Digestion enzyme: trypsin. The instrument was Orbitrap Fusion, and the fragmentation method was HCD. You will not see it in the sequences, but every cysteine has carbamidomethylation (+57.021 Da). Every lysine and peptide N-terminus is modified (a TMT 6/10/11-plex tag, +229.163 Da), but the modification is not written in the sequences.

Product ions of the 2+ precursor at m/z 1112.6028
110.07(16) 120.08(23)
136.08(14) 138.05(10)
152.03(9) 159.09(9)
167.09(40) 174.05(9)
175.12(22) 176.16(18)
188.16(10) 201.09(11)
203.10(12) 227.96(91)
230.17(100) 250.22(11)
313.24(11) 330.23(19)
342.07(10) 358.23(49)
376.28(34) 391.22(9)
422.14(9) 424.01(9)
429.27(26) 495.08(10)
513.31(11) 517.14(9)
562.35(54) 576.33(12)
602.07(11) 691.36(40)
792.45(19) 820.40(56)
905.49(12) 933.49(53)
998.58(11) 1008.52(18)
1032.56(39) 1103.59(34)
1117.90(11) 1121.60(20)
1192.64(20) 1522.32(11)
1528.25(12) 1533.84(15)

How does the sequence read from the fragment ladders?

From precursor m/z 1112.6028 and charge 2+, the neutral mass comes to 2223.191 Da.

Start at 19.018 (water plus a proton) and follow the y series from the C-terminus:
y1 376.28: +357.26 = K(+229.16)
y2 562.35: +186.07 = W
y4 792.45: +230.10 = tentatively E + T, or M + V, order unknown
y6 1008.52: +216.07 = tentatively D + T, or E + S, order unknown
y7 1121.60: +113.08 = L/I
y8 1192.64: +71.04 = A
y? 1533.84: +341.20 = residues left unassigned
Gap from the last y ion to MH+: 690.36 = residues left unassigned

b series | from N-terminus | start H+ (1.007):
b1 358.23: +357.22 = Q with the terminal +229.16
b2 429.27: +71.04 = A
b3 576.33: +147.06 = F
b4 691.36: +115.03 = D
b5 820.40: +129.04 = E
b6 933.49: +113.09 = L/I
b7 1032.56: +99.07 = V
b8 1103.59: +71.03 = A

Partial sequence: QAFDELVAL[216.07 Da][230.10 Da]WK. L is written for L/I.

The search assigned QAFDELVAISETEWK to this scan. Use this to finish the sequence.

SE weighs 216.075, for the gap of 216.07.
TE weighs 230.090, for the gap of 230.10.
Peptide mass: 2223.183 Da (calculated).

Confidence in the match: 0.99
Assignments:
120.08: imm(F)
159.09: imm(W)
230.17: whole tag
330.23: a1
358.23: b1
376.28: y1
429.27: b2
562.35: y2
576.33: b3
691.36: b4
792.45: y4
820.40: b5
905.49: a6
933.49: b6
1008.52: y6
1032.56: b7
1103.59: b8
1121.60: y7
1192.64: y8
1533.84: y11